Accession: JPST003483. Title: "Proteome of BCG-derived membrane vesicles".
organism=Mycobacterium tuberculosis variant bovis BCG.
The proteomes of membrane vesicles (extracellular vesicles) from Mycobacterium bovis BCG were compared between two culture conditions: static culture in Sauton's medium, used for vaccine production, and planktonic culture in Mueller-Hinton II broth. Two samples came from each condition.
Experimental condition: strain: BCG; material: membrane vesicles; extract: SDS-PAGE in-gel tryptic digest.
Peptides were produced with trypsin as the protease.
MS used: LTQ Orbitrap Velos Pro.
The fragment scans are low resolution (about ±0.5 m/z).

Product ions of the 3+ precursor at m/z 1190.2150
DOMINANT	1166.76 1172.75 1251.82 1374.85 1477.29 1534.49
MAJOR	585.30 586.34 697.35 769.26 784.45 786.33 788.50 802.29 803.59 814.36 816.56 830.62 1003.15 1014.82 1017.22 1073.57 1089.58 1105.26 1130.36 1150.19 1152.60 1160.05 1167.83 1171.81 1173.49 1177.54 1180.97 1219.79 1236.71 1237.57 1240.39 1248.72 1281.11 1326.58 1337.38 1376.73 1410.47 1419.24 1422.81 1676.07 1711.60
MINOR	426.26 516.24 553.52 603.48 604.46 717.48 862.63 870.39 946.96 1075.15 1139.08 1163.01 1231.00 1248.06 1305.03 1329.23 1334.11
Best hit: TAFC(+57.02)GPPTQIGPVM(+15.99)GTTN(+0.98)WADIFSTVADDPDAAK (weak, 55%); alternatively TAFC(+57.02)GPPTQIGPVM(+15.99)GTTNWADIFSTVADDPDAAK selected as M+1 (very weak, 15%); alternatively anything else (very weak, 30%)
Fragment annotation for the leading candidate:
* 802.29 = y8
* 1089.58 = y11
* 1236.71 = y12
* 1171.81 = y22^2
* 1248.72 = y24^2
* 1305.03 = y25^2
* 1073.57 = b10
* 1326.58 = b13
* 816.56 = b16^2
* 1477.29 = b28^2
* 784.45 = y8-H2O
* 1237.57 = y12+i